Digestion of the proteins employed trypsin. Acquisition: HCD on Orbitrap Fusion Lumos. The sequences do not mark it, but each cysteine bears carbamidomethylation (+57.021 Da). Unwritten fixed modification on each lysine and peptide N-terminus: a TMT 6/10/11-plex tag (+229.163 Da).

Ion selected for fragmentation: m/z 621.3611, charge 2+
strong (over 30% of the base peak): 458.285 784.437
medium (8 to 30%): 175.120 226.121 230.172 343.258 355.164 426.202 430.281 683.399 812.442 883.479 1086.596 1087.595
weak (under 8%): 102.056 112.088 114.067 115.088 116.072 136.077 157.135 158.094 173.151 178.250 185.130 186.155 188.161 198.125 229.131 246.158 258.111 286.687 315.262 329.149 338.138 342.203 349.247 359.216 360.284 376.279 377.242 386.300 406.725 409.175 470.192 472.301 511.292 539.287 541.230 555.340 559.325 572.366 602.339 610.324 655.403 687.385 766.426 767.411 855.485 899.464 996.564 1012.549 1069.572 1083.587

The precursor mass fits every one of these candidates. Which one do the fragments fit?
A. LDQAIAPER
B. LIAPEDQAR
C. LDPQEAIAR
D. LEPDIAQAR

The peptide is LDPQEAIAR (C). b and y ions matched: 5 for A, 5 for B, 14 for C and 6 for D.

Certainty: 99%
Fragment ions: 102.056 is immonium E | 112.088 is immonium R-NH3 | 157.135 is int AI-CO | 158.094 is y1-NH3 | 175.120 is y1 | 185.130 is int AI | 198.125 is int PQ-CO | 226.121 is int PQ | 229.131 is y2-NH3 | 230.172 is cleaved tag | 246.158 is y2 | 258.111 is int QE | 315.262 is a1 | 329.149 is int QEA | 343.258 is b1 | 355.164 is int PQE | 426.202 is int PQEA | 430.281 is y4 | 458.285 is b2 | 470.192 is int DPQE | 539.287 is int PQEAI | 555.340 is b3 | 559.325 is y5 | 610.324 is int PQEAIA | 655.403 is a4 | 683.399 is b4 | 687.385 is y6 | 766.426 is y7-H2O | 767.411 is y7-NH3 | 784.437 is y7 | 812.442 is b5 | 855.485 is a6 | 883.479 is b6 | 899.464 is y8 | 996.564 is b7